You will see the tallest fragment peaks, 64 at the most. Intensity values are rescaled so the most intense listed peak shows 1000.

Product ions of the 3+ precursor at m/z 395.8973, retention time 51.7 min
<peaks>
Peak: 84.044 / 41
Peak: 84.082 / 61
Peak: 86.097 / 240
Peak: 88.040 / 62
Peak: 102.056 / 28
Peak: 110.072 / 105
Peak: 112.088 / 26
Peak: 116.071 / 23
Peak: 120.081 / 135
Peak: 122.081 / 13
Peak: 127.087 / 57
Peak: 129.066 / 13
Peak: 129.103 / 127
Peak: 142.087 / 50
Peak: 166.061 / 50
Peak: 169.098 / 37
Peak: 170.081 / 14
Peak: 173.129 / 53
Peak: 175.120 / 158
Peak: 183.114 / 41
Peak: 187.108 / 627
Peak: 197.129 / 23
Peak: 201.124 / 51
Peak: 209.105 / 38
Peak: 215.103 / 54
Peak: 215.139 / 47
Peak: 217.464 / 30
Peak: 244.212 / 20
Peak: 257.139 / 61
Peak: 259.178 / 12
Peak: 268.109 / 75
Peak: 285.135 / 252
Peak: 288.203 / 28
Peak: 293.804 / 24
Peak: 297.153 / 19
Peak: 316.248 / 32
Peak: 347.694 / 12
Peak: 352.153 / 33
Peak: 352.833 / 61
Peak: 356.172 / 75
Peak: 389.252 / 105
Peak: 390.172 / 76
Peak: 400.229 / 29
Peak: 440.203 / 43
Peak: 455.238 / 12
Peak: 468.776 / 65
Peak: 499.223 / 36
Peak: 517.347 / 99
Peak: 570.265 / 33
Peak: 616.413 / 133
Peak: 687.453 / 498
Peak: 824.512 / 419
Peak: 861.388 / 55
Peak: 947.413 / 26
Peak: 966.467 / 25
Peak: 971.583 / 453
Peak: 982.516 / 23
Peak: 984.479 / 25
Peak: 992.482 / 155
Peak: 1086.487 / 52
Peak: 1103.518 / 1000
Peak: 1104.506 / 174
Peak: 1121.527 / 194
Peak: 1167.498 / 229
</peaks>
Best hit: DVFHAVKTLR - 0.99
Theoretical neutral mass: 1184.6666 Da; Bond coverage: 8 of 9; Observed mass: 1184.670 Da; Order not fixed by the main ion series: D1-V2
Fragment matches: y1 = 175.120, y2 = 288.203, y3 = 389.252, y4 = 517.347, y4++ = 259.178, y5 = 616.413, y6 = 687.453, y7 = 824.512, y8 = 971.583, b2 = 215.103, b4 = 499.223, b5 = 570.265, a1 = 88.040, a2 = 187.108, int(TL-H2O) = 197.129, int(HA) = 209.105, int(TL) = 215.139, int(FH-CO) = 257.139, int(FH) = 285.135, int(FHA) = 356.172, int(VFHA) = 455.238, imm. K-NH3 = 84.082, imm. L/I = 86.097, imm. H = 110.072, imm. R-NH3 = 112.088, imm. F = 120.081

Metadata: The origin of the sample is Homo sapiens. The sample: extract: MHC class I immunoprecipitated peptides. The peptides were analyzed without enzymatic digestion. Source instrument: orbitrap.